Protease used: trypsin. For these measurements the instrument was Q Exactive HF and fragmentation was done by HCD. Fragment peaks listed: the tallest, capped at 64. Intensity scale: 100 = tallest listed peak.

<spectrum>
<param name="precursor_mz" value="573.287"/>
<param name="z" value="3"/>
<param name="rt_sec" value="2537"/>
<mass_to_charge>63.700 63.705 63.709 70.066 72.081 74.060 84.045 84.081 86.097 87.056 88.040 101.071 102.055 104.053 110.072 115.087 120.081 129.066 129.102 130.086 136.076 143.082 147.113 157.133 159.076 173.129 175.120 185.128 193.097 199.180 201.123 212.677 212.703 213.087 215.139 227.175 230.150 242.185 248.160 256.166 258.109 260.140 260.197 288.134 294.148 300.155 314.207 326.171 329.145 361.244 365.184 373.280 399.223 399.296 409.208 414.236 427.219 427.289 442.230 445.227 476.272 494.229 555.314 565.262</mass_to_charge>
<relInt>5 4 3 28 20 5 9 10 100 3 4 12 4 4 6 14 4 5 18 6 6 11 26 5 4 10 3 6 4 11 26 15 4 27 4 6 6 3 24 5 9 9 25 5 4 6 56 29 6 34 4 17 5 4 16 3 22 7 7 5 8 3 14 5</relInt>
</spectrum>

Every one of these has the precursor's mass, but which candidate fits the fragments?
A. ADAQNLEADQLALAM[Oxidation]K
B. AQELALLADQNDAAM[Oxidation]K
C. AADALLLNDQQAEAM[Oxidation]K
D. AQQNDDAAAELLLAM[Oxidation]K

Choose C, AADALLLNDQQAEAM[Oxidation]K.

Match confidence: very strong, 99%
Peak annotations:
86.097 → immonium L/I
147.113 → y1
129.102 → y1-H2O
115.087 → a2
555.314 → b6
101.071 → immonium Q
143.082 → b2
84.081 → immonium K-NH3
258.109 → b3
84.045 → immonium E-H2O
442.230 → b5
130.086 → y1-NH3
230.150 → y2-CH4SO
300.155 → int DAL
329.145 → b4
74.060 → y1++
565.262 → y5
365.184 → y3
88.040 → immonium D
104.053 → immonium M
102.055 → immonium E
294.148 → y2
87.056 → immonium N
494.229 → y4
414.236 → a5